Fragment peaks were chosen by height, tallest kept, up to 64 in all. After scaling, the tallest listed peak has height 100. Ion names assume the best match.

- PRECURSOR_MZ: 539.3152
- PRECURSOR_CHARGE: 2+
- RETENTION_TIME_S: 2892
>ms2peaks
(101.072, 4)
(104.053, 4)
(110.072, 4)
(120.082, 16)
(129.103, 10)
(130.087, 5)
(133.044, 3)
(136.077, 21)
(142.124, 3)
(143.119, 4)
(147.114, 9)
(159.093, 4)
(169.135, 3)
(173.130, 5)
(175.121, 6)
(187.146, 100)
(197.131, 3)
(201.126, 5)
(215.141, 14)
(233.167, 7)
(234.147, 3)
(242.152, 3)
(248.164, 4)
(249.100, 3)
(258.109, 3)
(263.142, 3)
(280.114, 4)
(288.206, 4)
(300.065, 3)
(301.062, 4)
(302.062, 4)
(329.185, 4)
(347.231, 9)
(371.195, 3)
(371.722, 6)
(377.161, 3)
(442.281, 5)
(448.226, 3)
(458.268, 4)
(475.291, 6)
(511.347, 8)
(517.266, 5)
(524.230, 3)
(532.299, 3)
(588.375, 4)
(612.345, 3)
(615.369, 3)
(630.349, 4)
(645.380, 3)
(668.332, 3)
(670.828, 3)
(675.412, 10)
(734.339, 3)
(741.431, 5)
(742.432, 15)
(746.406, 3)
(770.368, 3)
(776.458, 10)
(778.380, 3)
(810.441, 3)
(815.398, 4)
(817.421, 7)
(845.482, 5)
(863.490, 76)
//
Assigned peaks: 101.072 -> imm(Q), 129.103 -> y1-H2O, 130.087 -> y1-NH3, 147.114 -> y1, 173.130 -> a2, 201.126 -> b2, 234.147 -> y2, 347.231 -> y3, 458.268 -> y4-NH3, 475.291 -> y4, 588.375 -> y5, 675.412 -> y6, 776.458 -> y7
Ranking: {"SITTSLQLSK": "90%"}
Modified residues: none | Elemental formula: C46H84N12O17 | Monoisotopic mass: 1076.6077 Da | Error: +7.5 ppm | Intensity explained: 17% | Cleavages seen: 8 of 9 | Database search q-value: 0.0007 | Order not fixed by the main ion series: S1-I2

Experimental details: The protease used was trypsin. Run on Orbitrap Fusion Lumos, fragmented with HCD.